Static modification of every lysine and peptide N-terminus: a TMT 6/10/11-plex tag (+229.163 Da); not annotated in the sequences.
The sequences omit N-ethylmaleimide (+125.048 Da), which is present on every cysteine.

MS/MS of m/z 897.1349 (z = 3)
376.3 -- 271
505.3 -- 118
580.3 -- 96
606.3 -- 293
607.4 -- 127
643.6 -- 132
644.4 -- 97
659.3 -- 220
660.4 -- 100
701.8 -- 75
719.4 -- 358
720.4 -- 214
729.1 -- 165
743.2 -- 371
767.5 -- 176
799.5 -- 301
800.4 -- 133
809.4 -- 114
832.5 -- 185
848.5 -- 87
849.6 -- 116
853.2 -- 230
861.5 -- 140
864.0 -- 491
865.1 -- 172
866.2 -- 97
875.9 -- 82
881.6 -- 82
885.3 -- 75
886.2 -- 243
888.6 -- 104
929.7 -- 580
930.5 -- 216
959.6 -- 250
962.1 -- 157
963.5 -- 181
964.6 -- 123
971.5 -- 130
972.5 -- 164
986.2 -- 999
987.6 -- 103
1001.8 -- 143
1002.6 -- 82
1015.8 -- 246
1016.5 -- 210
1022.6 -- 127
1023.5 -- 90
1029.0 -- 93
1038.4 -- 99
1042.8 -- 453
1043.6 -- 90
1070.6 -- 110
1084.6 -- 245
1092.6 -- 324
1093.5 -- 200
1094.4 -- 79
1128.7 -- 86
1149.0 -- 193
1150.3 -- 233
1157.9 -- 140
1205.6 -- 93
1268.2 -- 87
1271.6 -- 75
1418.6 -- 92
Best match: INPYMSSPCHIEMILTEK
Posterior probability: 99%
Other possibilities: nothing close
Modifications: only the fixed ones
Formula: C114[13C]8H195N25[15N]2O34S3
Precursor mass error: +3.6 ppm
Share of listed intensity explained: 50%
Stretches of unproven order: I1-M5, P8-H10
What each peak is: 376.3: y1 | 505.3: y2 | 606.3: y3 | 719.4: y4 | 832.5: y5 | 963.5: y6 | 1092.6: y7 | 1205.6: y8 | 848.5: b5 | 1022.6: b7 | 743.2: b10^2 | 799.5: b11^2 | 864.0: b12^2 | 929.7: b13^2 | 986.2: b14^2 | 1042.8: b15^2 | 607.4: y3 M+1 | 720.4: y4 M+1 | 964.6: y6 M+1 | 1023.5: b7 M+1 | 1093.5: y7 M+1

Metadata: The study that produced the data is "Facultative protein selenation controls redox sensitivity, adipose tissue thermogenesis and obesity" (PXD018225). Material from Mus musculus was analysed. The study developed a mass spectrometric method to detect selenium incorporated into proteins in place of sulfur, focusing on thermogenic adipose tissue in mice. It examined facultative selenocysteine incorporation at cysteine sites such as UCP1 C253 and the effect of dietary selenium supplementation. The peptides come from proteins digested with trypsin. Measured on LTQ Orbitrap Velos (CID). Low-resolution MS/MS; allow 0.5 m/z on fragment masses.